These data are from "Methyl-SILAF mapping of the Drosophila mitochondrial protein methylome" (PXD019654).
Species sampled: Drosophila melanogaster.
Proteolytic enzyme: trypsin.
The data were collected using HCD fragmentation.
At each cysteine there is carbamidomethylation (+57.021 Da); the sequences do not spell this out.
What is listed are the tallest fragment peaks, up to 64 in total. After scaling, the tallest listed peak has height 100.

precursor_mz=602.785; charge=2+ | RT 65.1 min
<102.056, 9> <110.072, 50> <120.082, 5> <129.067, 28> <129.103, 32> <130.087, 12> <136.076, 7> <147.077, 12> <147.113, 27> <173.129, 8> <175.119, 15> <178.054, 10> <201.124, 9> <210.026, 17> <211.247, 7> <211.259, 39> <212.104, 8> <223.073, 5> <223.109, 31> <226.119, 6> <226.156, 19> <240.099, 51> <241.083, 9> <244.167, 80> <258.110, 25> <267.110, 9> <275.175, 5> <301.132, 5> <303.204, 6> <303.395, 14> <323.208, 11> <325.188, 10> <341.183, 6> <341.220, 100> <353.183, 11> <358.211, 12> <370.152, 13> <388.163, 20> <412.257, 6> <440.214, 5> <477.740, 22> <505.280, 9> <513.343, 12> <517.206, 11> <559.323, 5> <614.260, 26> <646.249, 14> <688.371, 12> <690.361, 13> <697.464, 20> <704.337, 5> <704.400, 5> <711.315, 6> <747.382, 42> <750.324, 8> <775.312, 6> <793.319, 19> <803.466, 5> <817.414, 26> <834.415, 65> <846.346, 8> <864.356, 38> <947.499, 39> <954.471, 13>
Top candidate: SYHEEFAPPK
Confidence: 90%
Also possible: none in contention
Modifications: none; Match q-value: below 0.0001; Organism: Drosophila melanogaster
Peak labels: 147.113 -> y1, 244.167 -> y2, 341.220 -> y3, 412.257 -> y4, 559.323 -> y5, 688.371 -> y6, 817.414 -> y7, 954.471 -> y8, 477.740 -> y8 2+, 388.163 -> b3, 517.206 -> b4, 646.249 -> b5, 793.319 -> b6, 864.356 -> b7, 129.103 -> y1-H2O, 130.087 -> y1-NH3, 226.156 -> y2-H2O, 323.208 -> y3-H2O, 370.152 -> b3-H2O, 775.312 -> b6-H2O, 846.346 -> b7-H2O, 223.109 -> a2, 267.110 -> internal HE, 301.132 -> internal YH, 102.056 -> Imm-E, 110.072 -> Imm-H, 120.082 -> Imm-F, 136.076 -> Imm-Y
Probably co-isolated: EQLSGGQFNPK/2 at m/z 602.81, with 258.110 -> b2, 358.211 -> y3, 505.280 -> y4, 690.361 -> y6, 747.382 -> y7, 834.415 -> y8, 947.499 -> y9